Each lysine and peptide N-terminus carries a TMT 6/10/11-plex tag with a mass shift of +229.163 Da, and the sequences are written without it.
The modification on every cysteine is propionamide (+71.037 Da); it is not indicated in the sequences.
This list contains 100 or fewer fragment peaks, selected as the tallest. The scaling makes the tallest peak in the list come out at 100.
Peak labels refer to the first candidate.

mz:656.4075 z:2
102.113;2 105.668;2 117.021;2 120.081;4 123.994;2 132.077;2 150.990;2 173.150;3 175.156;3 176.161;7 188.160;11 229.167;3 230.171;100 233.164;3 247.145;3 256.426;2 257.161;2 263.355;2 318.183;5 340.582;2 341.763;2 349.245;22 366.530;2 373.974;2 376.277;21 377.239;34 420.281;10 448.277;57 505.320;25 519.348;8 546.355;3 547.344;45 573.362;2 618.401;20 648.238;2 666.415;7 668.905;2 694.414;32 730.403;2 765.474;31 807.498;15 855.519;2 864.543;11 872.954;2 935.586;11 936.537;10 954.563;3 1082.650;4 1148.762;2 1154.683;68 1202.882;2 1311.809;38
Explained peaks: {"cleaved tag": 230.171, "b2": 448.277, "b3": 547.344, "precursor": 1311.809, "b1": 377.239, "b4": 694.414, "y4": 765.474, "y2": 505.320, "a1": 349.245, "y1": 376.277, "y3": 618.401, "b5": 807.498, "y5": 864.543, "y6": 935.586, "b6": 936.537, "a2": 420.281, "a3": 519.348, "a4": 666.415, "AVF internal": 318.183, "imm F": 120.081, "VF internal": 247.145}
Likeliest peptide: FAVFIEK
Match probability: 99%
Not ruled out: none close
Mods: only the fixed ones
Theoretical neutral mass: 1310.8004 Da
Mass error: +0.0 ppm
Matched intensity: 77%
Backbone bonds with an ion: 6 of 6
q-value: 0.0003
Taxon: Mus musculus
Stretches of unproven order: none

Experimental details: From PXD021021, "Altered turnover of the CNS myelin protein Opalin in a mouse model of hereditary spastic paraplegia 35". The sample was prepared from Mus musculus. Sample conditions: material: brain myelin; mixed conditions: wild type and FA2H knockout at 6, 13 and 17 months. Digestion protease: trypsin. Acquisition instrument: LTQ Orbitrap Velos. Processing: isotope clusters collapsed and converted to charge 1; other peaks left as measured.